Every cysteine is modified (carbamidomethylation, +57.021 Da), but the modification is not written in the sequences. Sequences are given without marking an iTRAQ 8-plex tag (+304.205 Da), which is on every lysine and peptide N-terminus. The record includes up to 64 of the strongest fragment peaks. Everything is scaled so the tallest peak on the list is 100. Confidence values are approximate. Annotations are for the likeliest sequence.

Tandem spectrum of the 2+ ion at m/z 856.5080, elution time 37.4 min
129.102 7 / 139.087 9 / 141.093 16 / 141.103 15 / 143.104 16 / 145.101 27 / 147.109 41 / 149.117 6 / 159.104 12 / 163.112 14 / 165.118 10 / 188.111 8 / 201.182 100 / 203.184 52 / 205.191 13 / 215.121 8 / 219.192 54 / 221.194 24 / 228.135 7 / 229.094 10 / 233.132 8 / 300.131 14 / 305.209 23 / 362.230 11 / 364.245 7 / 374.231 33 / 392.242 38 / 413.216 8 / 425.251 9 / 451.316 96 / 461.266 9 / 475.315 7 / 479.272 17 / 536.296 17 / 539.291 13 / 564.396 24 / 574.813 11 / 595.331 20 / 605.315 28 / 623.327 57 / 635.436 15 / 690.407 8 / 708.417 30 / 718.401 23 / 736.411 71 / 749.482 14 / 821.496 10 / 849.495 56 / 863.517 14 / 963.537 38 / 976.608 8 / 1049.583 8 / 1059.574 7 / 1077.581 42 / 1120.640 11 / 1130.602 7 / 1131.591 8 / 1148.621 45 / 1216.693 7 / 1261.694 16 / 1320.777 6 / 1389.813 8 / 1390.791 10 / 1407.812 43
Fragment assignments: 451.316 y1 +K, 564.396 y2 +I, 635.436 y3 +A, 749.482 y4 +N, 863.517 y5 +N, 976.608 y6 +L, 1320.777 y10, 392.242 b1 +S, 479.272 b2 +S, 536.296 b3 +G, 623.327 b4 +S, 736.411 b5 +L, 849.495 b6 +L, 963.537 b7 +N, 1077.581 b8 +N, 1148.621 b9 +A, 1261.694 b10 +I, 461.266 b2-H2O, 605.315 b4-H2O, 718.401 b5-H2O, 1059.574 b8-H2O, 1130.602 b9-H2O, 1131.591 b9-NH3, 364.245 a1, 595.331 a4, 708.417 a5, 821.496 a6, 1049.583 a8, 228.135 internal-LN, 229.094 internal-NN, 300.131 internal-NNA, 305.209 whole tag
ID: SSGSLLNNAIK [0.99]
PTMs: only the fixed ones; Chemical formula: C60[13C]14H130N20[15N]2O23; Calculated monoisotopic mass: 1711.0090 Da; Bonds covered: 10 of 10; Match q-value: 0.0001; Observed mass: 1711.001 Da; Order taken from the database: none

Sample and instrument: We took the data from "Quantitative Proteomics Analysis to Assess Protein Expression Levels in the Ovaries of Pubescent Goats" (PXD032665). The sample derives from Capra hircus. Conditions of this sample: strain: Anhui white goat; material: ovary; itraq mix: prepubertal and pubertal ovaries. Cleavage enzyme: trypsin. The mass spectrometer used for acquisition was Q Exactive HF.